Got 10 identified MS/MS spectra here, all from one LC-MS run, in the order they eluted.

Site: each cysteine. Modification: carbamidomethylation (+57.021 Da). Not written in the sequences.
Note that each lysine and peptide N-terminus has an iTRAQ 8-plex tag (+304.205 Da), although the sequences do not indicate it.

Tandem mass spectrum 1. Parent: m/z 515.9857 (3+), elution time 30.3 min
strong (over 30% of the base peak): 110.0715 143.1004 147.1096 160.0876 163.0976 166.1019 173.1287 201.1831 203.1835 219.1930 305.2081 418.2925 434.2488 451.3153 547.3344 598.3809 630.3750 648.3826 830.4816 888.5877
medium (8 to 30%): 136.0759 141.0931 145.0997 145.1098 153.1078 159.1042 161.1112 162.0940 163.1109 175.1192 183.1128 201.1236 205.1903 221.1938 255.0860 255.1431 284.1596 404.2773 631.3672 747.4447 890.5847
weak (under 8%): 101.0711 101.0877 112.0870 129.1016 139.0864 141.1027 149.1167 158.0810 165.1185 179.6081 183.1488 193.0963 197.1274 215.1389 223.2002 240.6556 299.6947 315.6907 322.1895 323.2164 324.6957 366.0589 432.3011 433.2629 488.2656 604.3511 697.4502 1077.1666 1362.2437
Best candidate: EITVTVFK via the M+1 peak
Certainty: confident
Other contenders: nothing close
Matched peaks: 451.3153 is y1 +K, 598.3809 is y2 +F, 299.6947 is y2²⁺, 697.4502 is y3 +V, 434.2488 is b1 +E, 547.3344 is b2 +I, 648.3826 is b3 +T, 747.4447 is b4 +V, 630.3750 is b3-H2O, 830.4816 is b5-H2O, 305.2081 is tag ion

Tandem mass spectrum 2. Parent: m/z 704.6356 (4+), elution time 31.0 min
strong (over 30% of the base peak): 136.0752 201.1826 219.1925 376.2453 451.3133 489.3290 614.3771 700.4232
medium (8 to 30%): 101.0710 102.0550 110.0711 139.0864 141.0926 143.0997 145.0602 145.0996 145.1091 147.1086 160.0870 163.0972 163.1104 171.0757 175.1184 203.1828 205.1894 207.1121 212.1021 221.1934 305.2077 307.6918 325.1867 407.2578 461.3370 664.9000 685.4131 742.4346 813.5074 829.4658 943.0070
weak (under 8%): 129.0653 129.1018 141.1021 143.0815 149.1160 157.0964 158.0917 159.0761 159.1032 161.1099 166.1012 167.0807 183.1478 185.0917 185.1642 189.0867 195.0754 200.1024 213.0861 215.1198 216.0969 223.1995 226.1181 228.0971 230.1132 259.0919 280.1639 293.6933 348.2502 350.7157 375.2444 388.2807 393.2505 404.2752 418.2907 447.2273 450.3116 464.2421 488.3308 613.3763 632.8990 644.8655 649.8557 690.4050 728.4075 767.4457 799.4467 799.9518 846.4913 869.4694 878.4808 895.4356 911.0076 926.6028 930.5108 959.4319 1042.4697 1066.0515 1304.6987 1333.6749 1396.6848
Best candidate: AIPNLLVM[Oxidation]RPGDGTETSGAYK via the M+1 peak
Certainty: confident
Other contenders: nothing close
Matched peaks: 451.3133 is y1 +K, 614.3771 is y2 +Y, 307.6918 is y2²⁺, 685.4131 is y3 +A, 742.4346 is y4 +G, 829.4658 is y5 +S, 930.5108 is y6 +T, 895.4356 is y14²⁺, 376.2453 is b1 +A, 489.3290 is b2 +I, 700.4232 is b4 +PN, 813.5074 is b5 +L, 664.9000 is b9²⁺, 799.4467 is b12²⁺ +PGD, 878.4808 is b14²⁺ +GT, 943.0070 is b15²⁺ +E, 869.4694 is b14-H2O²⁺, 348.2502 is a1, 461.3370 is a2, 101.0710 is internal-GA-CO, 129.0653 is internal-GA, 145.0602 is internal-SG, 159.0761 is internal-GT, 171.0757 is internal-TS-H2O, 189.0867 is internal-TS, 212.1021 is internal-PN, 216.0969 is internal-SGA, 325.1867 is internal-IPN, 102.0550 is imm. E, 136.0752 is imm. Y, 305.2077 is tag ion, 799.9518 is b12²⁺ 13C

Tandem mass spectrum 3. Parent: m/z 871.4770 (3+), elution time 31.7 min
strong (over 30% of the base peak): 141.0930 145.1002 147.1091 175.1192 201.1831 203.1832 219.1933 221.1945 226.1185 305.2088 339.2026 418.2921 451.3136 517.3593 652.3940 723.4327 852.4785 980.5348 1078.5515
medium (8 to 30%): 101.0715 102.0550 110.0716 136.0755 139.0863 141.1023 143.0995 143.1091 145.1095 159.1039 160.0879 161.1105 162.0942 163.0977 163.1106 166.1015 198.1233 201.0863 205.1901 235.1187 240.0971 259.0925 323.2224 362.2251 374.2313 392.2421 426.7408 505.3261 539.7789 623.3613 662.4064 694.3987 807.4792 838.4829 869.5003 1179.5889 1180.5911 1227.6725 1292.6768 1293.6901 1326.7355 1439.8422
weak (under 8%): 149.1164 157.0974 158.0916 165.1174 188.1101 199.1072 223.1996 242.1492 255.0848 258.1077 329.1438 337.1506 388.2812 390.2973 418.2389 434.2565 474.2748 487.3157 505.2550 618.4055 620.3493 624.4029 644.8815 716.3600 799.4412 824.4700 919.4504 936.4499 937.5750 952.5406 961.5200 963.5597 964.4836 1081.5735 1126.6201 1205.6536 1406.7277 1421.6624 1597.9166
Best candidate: SLFAEQPQLITPGGNAYTSRR via the M+2 peak
Certainty: confident
Other contenders: nothing close
Matched peaks: 175.1192 is y1 +R, 1078.5515 is y10, 539.7789 is y10²⁺, 1179.5889 is y11 +T, 1292.6768 is y12 +I, 392.2421 is b1 +S, 505.3261 is b2 +L, 652.3940 is b3 +F, 723.4327 is b4 +A, 852.4785 is b5 +E, 980.5348 is b6 +Q, 1205.6536 is b8 +PQ, 158.0916 is y1-NH3, 487.3157 is b2-H2O, 624.4029 is a3, 952.5406 is a6, 329.1438 is internal-AEQ, 339.2026 is internal-PQL, 101.0715 is imm. Q, 102.0550 is imm. E, 136.0755 is imm. Y, 1180.5911 is y11 13C, 1293.6901 is y12 13C

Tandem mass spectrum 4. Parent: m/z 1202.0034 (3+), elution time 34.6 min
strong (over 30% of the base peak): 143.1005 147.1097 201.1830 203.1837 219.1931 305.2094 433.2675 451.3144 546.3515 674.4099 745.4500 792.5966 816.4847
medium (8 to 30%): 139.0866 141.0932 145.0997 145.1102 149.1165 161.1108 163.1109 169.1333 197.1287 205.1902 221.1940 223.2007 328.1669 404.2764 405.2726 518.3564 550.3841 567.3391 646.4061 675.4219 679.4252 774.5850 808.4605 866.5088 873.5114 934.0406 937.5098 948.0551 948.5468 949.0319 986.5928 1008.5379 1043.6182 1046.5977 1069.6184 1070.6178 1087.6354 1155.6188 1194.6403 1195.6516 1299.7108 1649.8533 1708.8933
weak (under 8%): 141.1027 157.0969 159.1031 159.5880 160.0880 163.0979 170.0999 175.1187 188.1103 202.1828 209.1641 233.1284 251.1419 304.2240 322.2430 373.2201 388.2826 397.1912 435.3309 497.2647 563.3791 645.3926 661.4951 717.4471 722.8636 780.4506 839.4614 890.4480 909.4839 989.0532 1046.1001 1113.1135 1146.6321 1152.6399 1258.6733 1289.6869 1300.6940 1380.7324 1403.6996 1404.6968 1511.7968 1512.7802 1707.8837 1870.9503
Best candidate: QLQAAGLTPDKYPVMSVSVAEEEVK via the M+2 peak
Certainty: confident
Other contenders: nothing close
Matched peaks: 451.3144 is y1 +K, 550.3841 is y2 +V, 679.4252 is y3 +E, 808.4605 is y4 +E, 937.5098 is y5 +E, 1008.5379 is y6 +A, 1194.6403 is y8 +SV, 1380.7324 is y10 +SV, 1511.7968 is y11 +M, 1707.8837 is y13 +PV, 1870.9503 is y14 +Y, 433.2675 is b1 +Q, 546.3515 is b2 +L, 674.4099 is b3 +Q, 745.4500 is b4 +A, 816.4847 is b5 +A, 873.5114 is b6 +G, 986.5928 is b7 +L, 1087.6354 is b8 +T, 1299.7108 is b10 +PD, 866.5088 is b11²⁺ +K, 948.0551 is b12²⁺ +Y, 1046.1001 is b14²⁺ +PV, 1069.6184 is b8-H2O, 1070.6178 is b8-NH3, 1146.6321 is b16-NH3²⁺, 405.2726 is a1, 518.3564 is a2, 646.4061 is a3, 717.4471 is a4, 1195.6516 is parent-NH3³⁺, 169.1333 is internal-PV-CO, 197.1287 is internal-PV, 328.1669 is internal-PVM, 305.2094 is tag ion, 1046.5977 is b14²⁺ 13C, 1708.8933 is y13 13C

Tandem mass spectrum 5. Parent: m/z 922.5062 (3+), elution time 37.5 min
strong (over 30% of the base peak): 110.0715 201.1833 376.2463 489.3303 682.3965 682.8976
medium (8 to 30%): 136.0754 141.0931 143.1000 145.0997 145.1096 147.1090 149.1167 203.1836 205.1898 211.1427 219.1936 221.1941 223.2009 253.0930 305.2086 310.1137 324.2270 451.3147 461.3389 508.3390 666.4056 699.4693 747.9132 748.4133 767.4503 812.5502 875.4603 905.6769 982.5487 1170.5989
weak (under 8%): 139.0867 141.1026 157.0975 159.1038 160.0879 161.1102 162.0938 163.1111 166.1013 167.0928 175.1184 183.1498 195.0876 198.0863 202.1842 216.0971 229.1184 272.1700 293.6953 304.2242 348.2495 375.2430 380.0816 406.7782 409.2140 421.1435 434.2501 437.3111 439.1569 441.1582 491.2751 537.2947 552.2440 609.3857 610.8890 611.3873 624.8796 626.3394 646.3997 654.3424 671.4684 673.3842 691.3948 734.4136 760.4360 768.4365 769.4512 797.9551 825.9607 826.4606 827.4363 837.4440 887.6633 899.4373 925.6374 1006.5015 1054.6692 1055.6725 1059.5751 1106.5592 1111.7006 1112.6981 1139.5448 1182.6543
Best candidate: AIPLLLEGHDMVGMSQTGTGK via the M+2 peak
Certainty: confident
Other contenders: nothing close
Matched peaks: 451.3147 is y1 +K, 508.3390 is y2 +G, 609.3857 is y3 +T, 666.4056 is y4 +G, 767.4503 is y5 +T, 982.5487 is y7 +SQ, 1170.5989 is y9 +GM, 376.2463 is b1 +A, 489.3303 is b2 +I, 699.4693 is b4 +PL, 812.5502 is b5 +L, 925.6374 is b6 +L, 1054.6692 is b7 +E, 1111.7006 is b8 +G, 624.8796 is b9²⁺ +H, 682.3965 is b10²⁺ +D, 747.9132 is b11²⁺ +M, 825.9607 is b13²⁺ +VG, 626.3394 is y10-H2O²⁺, 673.3842 is b10-H2O²⁺, 348.2495 is a1, 461.3389 is a2, 671.4684 is a4, 157.0975 is internal-VG, 167.0928 is internal-GH-CO, 183.1498 is internal-IP-CO, 195.0876 is internal-GH, 198.0863 is internal-SQ-H2O, 211.1427 is internal-IP, 216.0971 is internal-SQ, 253.0930 is internal-HD, 310.1137 is internal-GHD, 324.2270 is internal-IPL, 437.3111 is internal-IPLL, 439.1569 is internal-EGHD, 110.0715 is imm. H, 305.2086 is tag ion, 682.8976 is b10²⁺ 13C, 748.4133 is b11²⁺ 13C, 826.4606 is b13²⁺ 13C, 1055.6725 is b7 13C, 1112.6981 is b8 13C

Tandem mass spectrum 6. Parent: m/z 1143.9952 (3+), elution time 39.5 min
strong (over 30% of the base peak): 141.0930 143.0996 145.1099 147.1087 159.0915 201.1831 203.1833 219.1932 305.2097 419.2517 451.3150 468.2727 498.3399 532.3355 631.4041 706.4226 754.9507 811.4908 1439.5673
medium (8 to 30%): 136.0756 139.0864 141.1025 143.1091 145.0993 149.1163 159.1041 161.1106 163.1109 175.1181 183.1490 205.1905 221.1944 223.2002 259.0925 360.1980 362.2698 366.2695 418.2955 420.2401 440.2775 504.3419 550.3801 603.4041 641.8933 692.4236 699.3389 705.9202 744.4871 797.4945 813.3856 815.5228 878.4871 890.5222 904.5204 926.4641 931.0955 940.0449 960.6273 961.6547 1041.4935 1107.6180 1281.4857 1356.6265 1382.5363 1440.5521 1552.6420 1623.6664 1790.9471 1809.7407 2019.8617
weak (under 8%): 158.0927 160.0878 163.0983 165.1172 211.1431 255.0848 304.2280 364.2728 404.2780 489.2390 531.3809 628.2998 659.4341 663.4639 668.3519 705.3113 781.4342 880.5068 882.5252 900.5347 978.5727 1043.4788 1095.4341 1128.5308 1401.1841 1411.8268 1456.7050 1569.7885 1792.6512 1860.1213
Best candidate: YCANIDSLDVLPIQKEPSILVK via the M+2 peak
Certainty: fairly confident
Other contenders: nothing close
Matched peaks: 451.3150 is y1 +K, 550.3801 is y2 +V, 663.4639 is y3 +L, 960.6273 is y6 +PSI, 468.2727 is b1 +Y, 628.2998 is b2 +C, 699.3389 is b3 +A, 813.3856 is b4 +N, 926.4641 is b5 +I, 1041.4935 is b6 +D, 1128.5308 is b7 +S, 1356.6265 is b9 +LD, 440.2775 is a1, 136.0756 is imm. Y, 305.2097 is tag ion

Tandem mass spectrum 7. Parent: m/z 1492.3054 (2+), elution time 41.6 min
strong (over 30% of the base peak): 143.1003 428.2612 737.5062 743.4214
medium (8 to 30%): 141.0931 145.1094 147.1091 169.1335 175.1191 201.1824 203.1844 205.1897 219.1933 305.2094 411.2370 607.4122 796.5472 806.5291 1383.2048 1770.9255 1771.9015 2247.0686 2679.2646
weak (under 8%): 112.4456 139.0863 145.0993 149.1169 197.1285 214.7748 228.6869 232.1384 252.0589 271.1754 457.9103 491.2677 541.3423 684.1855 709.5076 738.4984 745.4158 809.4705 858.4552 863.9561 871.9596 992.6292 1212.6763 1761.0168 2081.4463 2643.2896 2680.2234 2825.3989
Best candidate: KSVCEPMQTGITAIDAMIPVGR via the M+1 peak
Certainty: fairly confident
Other contenders: nothing close
Matched peaks: 175.1191 is y1 +R, 232.1384 is y2 +G, 428.2612 is y4 +PV, 541.3423 is y5 +I, 743.4214 is y7 +AM, 858.4552 is y8 +D, 1770.9255 is y17, 737.5062 is b1 +K, 1212.6763 is b5, 411.2370 is y4-NH3, 806.5291 is b2-H2O, 709.5076 is a1, 796.5472 is a2, 169.1335 is internal-PV-CO, 197.1285 is internal-PV, 305.2094 is tag ion

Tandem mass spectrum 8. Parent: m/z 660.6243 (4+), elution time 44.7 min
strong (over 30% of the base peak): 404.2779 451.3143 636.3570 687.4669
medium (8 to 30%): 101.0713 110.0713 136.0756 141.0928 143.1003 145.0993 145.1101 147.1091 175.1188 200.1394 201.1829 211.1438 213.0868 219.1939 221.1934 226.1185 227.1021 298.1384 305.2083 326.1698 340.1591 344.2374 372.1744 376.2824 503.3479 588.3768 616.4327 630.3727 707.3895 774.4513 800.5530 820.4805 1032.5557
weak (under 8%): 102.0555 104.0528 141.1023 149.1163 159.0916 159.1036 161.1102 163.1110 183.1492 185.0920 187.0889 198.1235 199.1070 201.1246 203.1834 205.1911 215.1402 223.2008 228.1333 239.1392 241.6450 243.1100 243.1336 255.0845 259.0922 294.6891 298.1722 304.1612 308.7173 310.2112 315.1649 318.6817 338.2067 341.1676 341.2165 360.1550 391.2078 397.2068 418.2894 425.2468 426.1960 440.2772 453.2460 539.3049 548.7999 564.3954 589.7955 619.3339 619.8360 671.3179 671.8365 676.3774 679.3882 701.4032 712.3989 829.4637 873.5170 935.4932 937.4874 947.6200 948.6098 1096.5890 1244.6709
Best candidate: VPEAQPQNILEEIVWHK via the M+1 peak
Certainty: fairly confident
Other contenders: VPEAQPQN[Deamidated]ILEEIVWHK [doubtful]
The extra dalton could be deamidation or an isotope peak.
Matched peaks for the first candidate: 451.3143 is y1 +K, 588.3768 is y2 +H, 294.6891 is y2²⁺, 774.4513 is y3 +W, 873.5170 is y4 +V, 1244.6709 is y7 +EEI, 679.3882 is y8²⁺ +L, 404.2779 is b1 +V, 630.3727 is b3 +PE, 701.4032 is b4 +A, 829.4637 is b5 +Q, 376.2824 is a1, 298.1384 is internal-PEA, 340.1591 is internal-PQN, 341.2165 is internal-NIL, 372.1744 is internal-LEE, 426.1960 is internal-PEAQ, 101.0713 is imm. Q, 102.0555 is imm. E, 110.0713 is imm. H, 159.0916 is imm. W, 305.2083 is tag ion

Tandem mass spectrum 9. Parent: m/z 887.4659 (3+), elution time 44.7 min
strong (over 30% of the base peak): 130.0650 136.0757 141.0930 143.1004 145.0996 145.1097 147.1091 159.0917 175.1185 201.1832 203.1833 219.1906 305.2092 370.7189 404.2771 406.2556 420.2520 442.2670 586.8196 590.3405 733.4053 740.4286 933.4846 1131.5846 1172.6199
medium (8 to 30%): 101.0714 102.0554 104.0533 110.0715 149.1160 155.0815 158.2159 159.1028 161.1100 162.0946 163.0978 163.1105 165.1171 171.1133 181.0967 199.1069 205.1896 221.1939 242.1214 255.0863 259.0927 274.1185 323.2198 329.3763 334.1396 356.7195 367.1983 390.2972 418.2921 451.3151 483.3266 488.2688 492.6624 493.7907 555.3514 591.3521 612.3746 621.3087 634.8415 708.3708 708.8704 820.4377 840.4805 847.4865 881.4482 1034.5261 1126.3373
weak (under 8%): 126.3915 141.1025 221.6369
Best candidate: HLGQVFADWGLPTAECITAIR via the M+1 peak
Certainty: confident
Other contenders: nothing close
Matched peaks: 175.1185 is y1 +R, 733.4053 is y6, 367.1983 is y6²⁺, 933.4846 is y8 +AE, 1034.5261 is y9 +T, 1131.5846 is y10 +P, 442.2670 is b1 +H, 221.6369 is b1²⁺, 555.3514 is b2 +L, 612.3746 is b3 +G, 740.4286 is b4 +Q, 370.7189 is b4²⁺, 420.2520 is b5²⁺ +V, 493.7907 is b6²⁺ +F, 1172.6199 is b8 +AD, 586.8196 is b8²⁺, 708.3708 is b10²⁺ +WG, 881.4482 is parent-NH3³⁺, 334.1396 is internal-FAD, 101.0714 is imm. Q, 102.0554 is imm. E, 110.0715 is imm. H, 159.0917 is imm. W, 305.2092 is tag ion, 708.8704 is b10²⁺ 13C

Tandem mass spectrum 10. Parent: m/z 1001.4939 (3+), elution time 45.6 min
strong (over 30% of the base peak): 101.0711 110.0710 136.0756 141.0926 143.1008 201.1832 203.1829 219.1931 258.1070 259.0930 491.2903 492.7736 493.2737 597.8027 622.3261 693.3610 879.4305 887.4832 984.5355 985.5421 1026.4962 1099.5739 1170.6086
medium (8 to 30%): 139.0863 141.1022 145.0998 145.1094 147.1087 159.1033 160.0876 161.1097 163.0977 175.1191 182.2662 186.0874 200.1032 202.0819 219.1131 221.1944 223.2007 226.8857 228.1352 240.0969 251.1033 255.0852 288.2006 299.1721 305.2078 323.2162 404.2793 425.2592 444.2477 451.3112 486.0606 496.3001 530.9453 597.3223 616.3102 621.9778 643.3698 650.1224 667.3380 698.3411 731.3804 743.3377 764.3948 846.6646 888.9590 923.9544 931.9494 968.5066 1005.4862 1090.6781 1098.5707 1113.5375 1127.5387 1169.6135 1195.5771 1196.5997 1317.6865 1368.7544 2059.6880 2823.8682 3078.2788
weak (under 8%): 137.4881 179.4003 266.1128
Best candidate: WMAADFSNQEQAFANPPFFAHIR via the M+3 peak
Certainty: fairly confident
Other contenders: WMAADFSNQEQAFAN[Deamidated]PPFFAHIR via the M+2 peak [doubtful]
The extra dalton could be deamidation or an isotope peak.
Matched peaks for the first candidate: 175.1191 is y1 +R, 288.2006 is y2 +I, 425.2592 is y3 +H, 496.3001 is y4 +A, 643.3698 is y5 +F, 887.4832 is y7 +PF, 444.2477 is y7²⁺, 984.5355 is y8 +P, 492.7736 is y8²⁺, 1098.5707 is y9 +N, 1169.6135 is y10 +A, 491.2903 is b1 +W, 622.3261 is b2 +M, 693.3610 is b3 +A, 764.3948 is b4 +A, 879.4305 is b5 +D, 1026.4962 is b6 +F, 1113.5375 is b7 +S, 258.1070 is internal-AAD, 101.0711 is imm. Q, 110.0710 is imm. H, 493.2737 is y8²⁺ 13C, 985.5421 is y8 13C, 1099.5739 is y9 13C, 1170.6086 is y10 13C

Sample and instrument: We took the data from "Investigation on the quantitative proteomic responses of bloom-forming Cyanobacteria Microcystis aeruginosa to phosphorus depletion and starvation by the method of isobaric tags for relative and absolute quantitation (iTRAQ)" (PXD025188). Source species: Microcystis aeruginosa. The digestion used trypsin. The instrument in this experiment was Q Exactive HF; ions were fragmented by HCD.